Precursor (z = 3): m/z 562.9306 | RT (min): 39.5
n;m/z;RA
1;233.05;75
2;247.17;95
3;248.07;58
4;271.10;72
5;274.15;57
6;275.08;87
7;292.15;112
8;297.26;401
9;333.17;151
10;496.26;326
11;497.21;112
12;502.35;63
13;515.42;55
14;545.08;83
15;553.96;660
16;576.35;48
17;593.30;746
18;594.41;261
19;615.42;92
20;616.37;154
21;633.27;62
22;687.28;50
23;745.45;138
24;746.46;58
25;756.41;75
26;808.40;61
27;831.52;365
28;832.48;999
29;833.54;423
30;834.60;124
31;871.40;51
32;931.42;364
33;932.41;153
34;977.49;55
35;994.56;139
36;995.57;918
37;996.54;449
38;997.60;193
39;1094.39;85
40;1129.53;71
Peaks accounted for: {"297.26": "y5 2+", "333.17": "y3", "496.26": "y4", "497.21": "y4 M+1", "576.35": "y5-NH3", "593.30": "y5", "594.41": "y5 M+1", "687.28": "b7", "756.41": "y6", "808.40": "y14 2+", "871.40": "y7", "931.42": "b9", "932.41": "b9 M+1", "1094.39": "b10", "1129.53": "y9"}
Assignment: AGGLMKEEDYPYTGR (0.99)
PTMs: none
Monoisotopic mass: 1685.7719 Da
Precursor mass error: -1.2 ppm
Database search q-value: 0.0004
Order not shown by the fragments: G2-K6, T13-R15

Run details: The analysed material came from Arabidopsis thaliana. Recorded for this sample: genotype: DCS6 overexpression (YFP tag); treatment: immunoprecipitation bait DCS6 (YFP tag). The protease used was trypsin. Note that the data were acquired on Orbitrap Fusion with HCD fragmentation. The fragment scans are low resolution (about ±0.5 m/z).